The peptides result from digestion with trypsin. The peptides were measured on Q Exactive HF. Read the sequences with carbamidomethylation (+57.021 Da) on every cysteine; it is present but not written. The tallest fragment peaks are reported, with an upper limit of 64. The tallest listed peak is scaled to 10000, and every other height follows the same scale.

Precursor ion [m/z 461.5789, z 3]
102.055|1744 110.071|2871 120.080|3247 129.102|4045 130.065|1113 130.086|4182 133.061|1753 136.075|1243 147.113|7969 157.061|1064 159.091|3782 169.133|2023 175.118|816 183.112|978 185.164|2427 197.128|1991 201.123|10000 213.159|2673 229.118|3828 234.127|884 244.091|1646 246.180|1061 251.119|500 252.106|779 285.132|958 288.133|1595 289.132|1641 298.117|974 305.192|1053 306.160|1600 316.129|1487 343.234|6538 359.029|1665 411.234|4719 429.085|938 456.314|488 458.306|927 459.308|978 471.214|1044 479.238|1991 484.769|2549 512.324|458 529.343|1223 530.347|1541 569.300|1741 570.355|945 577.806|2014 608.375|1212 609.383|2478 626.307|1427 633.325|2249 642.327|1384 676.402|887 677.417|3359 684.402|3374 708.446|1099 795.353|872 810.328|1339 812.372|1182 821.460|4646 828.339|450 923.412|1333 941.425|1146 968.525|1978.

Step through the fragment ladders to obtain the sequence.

The neutral mass of the precursor (m/z 461.5789, 3+) is 1381.715 Da.

Starting from water plus a proton (19.018), the y series reads from the C-terminus:
y1 147.113: +128.095 = K
y2 246.180: +99.067 = V
y3 343.234: +97.054 = P
y4 456.314: +113.080 = L/I
y5 570.355: +114.041 = N
y6 684.402: +114.047 = N
y7 821.460: +137.058 = H
y8 968.525: +147.065 = F
From the last y ion to the intact peptide (MH+): 414.20 = an open gap

Result: {414.20}FHNNLPVK, incomplete where a mass is shown. Leu and Ile weigh the same, so both are written L.

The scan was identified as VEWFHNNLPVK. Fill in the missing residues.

The gap of 414.20 is VEW, calculated 414.190.
Whole peptide: calculated 1381.714 Da, measured 1381.715.

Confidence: 0.99
Matched peaks:
* 147.113 = y1
* 246.180 = y2
* 343.234 = y3
* 456.314 = y4
* 570.355 = y5
* 684.402 = y6
* 821.460 = y7
* 411.234 = y7++
* 968.525 = y8
* 484.769 = y8++
* 577.806 = y9++
* 642.327 = y10++
* 229.118 = b2
* 129.102 = y1-H2O
* 130.086 = y1-NH3
* 569.300 = y9-NH3++
* 633.325 = y10-H2O++
* 795.353 = b6-H2O
* 201.123 = a2
* 169.133 = internal PV-CO
* 197.128 = internal PV
* 252.106 = internal HN
* 285.132 = internal FH
* 288.133 = internal EW-CO
* 298.117 = internal EW-H2O
* 316.129 = internal EW
* 471.214 = internal WFH
* 479.238 = internal HNNL
* 102.055 = imm E
* 110.071 = imm H
* 120.080 = imm F
* 159.091 = imm W